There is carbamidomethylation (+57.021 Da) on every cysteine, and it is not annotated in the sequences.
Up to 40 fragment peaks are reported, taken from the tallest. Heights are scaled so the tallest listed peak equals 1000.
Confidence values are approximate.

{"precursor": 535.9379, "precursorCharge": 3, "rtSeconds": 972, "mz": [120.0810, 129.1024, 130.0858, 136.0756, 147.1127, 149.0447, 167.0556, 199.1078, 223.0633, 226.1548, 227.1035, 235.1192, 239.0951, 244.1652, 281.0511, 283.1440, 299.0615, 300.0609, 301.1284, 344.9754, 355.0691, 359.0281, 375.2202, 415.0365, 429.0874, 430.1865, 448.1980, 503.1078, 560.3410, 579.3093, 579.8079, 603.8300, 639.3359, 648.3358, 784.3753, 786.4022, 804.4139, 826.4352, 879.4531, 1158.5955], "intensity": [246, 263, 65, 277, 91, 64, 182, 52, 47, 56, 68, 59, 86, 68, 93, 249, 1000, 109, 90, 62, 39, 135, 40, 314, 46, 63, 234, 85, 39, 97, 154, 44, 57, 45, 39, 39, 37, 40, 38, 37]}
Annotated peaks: y1 = 147.1127; y3 = 375.2202; y5 = 560.3410; y7 = 804.4139; y10 = 1158.5955; y10++ = 579.8079; y11++ = 648.3358; b3 = 448.1980; y1-H2O = 129.1024; y1-NH3 = 130.0858; y7-H2O = 786.4022; y11-H2O++ = 639.3359; b3-H2O = 430.1865; b6-H2O = 784.3753; a2 = 283.1440; imm. F = 120.0810; imm. Y = 136.0756
Likeliest peptide: FYHPEKEDGKLN[+0.9840]K, probability 0.95
Modifications: deamidation on N12
Calculated mass: 1604.7835 Da
Error: +5.2 ppm
Bonds covered: 6 of 12
Order not shown by the fragments: F1-Y2, P4-K6, E7-D8, G9-K10, L11-N12

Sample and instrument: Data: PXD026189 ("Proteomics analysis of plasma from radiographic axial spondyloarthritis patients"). Sample from Homo sapiens. The sample: material: depleted plasma; treatment: adalimumab; clinical group: axial spondyloarthritis, non-responder. Enzyme: trypsin. The instrument used was Q Exactive HF.